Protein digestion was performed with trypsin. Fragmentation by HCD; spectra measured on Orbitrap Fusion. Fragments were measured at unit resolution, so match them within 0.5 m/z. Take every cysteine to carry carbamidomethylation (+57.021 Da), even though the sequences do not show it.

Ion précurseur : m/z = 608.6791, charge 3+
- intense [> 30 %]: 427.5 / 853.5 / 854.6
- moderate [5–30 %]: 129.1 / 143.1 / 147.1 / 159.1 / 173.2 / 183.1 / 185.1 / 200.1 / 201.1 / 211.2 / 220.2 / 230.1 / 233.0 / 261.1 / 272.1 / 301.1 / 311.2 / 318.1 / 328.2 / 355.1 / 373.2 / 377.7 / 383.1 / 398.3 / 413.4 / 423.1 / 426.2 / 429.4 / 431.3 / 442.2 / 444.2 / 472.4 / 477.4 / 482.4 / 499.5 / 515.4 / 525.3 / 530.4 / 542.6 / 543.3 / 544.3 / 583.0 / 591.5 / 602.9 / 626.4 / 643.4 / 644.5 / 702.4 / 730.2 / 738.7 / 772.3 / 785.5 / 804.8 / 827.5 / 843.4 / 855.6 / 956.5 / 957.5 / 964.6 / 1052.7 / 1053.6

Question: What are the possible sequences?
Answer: AAETAVTQAQPILVNAVK
Est. probability: 0.99
Close rivals: none close

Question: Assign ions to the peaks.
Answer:
* 129.1 = y1-H2O
* 143.1 = b2
* 147.1 = y1
* 272.1 = b3
* 373.2 = b4
* 426.2 = b5-H2O
* 427.5 = y8²⁺
* 431.3 = y4
* 444.2 = b5
* 477.4 = b10-H2O²⁺
* 525.3 = b6-H2O
* 530.4 = y5
* 543.3 = b6
* 602.9 = prec-H2O³⁺
* 626.4 = b7-H2O or y6-NH3
* 643.4 = y6
* 843.4 = b9
* 853.5 = y8
* 854.6 = y8+i
* 964.6 = y9-NH3
* 1052.7 = y10

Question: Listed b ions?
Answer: b2, b3, b4, b5, b6 and b9.

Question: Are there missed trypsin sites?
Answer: There are none.